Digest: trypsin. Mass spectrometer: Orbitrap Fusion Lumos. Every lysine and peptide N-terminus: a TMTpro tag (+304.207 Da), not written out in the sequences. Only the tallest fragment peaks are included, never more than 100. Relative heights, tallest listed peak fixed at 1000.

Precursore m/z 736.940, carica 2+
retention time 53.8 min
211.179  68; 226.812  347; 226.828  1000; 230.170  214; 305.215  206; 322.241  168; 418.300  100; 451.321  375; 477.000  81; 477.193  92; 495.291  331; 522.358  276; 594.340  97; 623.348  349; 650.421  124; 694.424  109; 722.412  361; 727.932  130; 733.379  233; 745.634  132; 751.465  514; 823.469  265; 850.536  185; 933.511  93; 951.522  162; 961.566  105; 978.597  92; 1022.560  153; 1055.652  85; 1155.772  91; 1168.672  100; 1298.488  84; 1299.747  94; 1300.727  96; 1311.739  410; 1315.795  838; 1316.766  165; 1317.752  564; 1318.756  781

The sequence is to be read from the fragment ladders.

With m/z 736.940 and charge 2+, the precursor has a neutral mass of 1471.865 Da.

y series, read from the C-terminus, beginning at water plus a proton (19.018):
y1 451.321: +432.303 = K(+304.21)
y2 522.358: +71.037 = A
y3 650.421: +128.063 = Q
y4 751.465: +101.044 = T
y5 850.536: +99.071 = V
y6 978.597: +128.061 = Q
Remainder from the last y ion to MH+: 494.28 = W(+3.99) with the terminal +304.21

b series (read from the N-terminus; start 1.007, a proton):
b1 495.291: +494.284 = W(+3.99) with the terminal +304.21
b2 623.348: +128.057 = Q
b3 722.412: +99.064 = V
b4 823.469: +101.057 = T
b5 951.522: +128.053 = Q
b6 1022.560: +71.038 = A
The gap from the last b ion to the whole peptide (MH+, less water) is 432.30, which corresponds to K(+304.21)

The match is the peptide W[Trp->Kynurenin]QVTQAK. Its calculated mass is 1471.864 Da.

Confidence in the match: 0.90
Peak annotations: cleaved tag = 305.215 | y(1) = 451.321 | b(1) = 495.291 | y(2) = 522.358 | b(2) = 623.348 | y(3) = 650.421 | a(3) = 694.424 | b(3) = 722.412 | precursor-H2O++ = 727.932 | y(4) = 751.465 | b(4) = 823.469 | y(5) = 850.536 | b(5)-H2O = 933.511 | b(5) = 951.522 | y(6)-NH3 = 961.566 | y(6) = 978.597 | b(6) = 1022.560